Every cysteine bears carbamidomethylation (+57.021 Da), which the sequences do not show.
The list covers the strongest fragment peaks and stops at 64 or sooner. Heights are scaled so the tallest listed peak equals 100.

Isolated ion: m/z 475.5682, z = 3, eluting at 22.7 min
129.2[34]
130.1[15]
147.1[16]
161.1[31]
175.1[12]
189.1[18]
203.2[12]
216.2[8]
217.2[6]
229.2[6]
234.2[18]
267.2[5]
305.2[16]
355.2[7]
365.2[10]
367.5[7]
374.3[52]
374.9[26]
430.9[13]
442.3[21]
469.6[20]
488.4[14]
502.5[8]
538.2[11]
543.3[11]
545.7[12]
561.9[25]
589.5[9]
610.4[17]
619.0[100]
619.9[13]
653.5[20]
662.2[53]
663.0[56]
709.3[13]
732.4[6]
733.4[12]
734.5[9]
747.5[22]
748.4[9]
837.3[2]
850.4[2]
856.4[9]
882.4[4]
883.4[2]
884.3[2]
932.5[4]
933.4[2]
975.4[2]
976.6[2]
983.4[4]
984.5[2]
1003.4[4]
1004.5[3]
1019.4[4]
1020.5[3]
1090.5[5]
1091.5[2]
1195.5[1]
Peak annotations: [(147.1, "y(1)"), (234.2, "y(2)"), (305.2, "y(3)"), (442.3, "y(4)"), (430.9, "y(7)(2+)"), (975.4, "y(8)"), (488.4, "y(8)(2+)"), (561.9, "y(9)(2+)"), (619.0, "y(10)(2+)"), (662.2, "y(11)(2+)"), (189.1, "b(2)"), (884.3, "b(7)"), (983.4, "b(8)"), (374.3, "b(9)(3+)"), (129.2, "y(1)-H2O"), (216.2, "y(2)-H2O"), (653.5, "y(11)-H2O(2+)"), (161.1, "a(2)"), (469.6, "prec-H2O(3+)"), (984.5, "b(8)+i")]
First choice: TSNFDRYVHASK, very high, 99%
Mods: none
Monoisotopic mass: 1423.6844 Da
Protein match: Bridge-like lipid transfer protein family member 1 (Bltp1, A2AAE1)
Protein positions: 1786-1797
Taxon: Mus musculus
Precursor neutral mass: 1423.683 Da

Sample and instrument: Organism of origin: Mus musculus. Sample details: strain: Swiss; material: brain synaptic membrane fraction; time: postnatal day 15; extract: immunoprecipitation, on-bead tryptic digest. Digestion: trypsin. Note that the data were acquired on Orbitrap Fusion Lumos with HCD fragmentation. Fragments were measured at unit resolution, so match them within 0.5 m/z.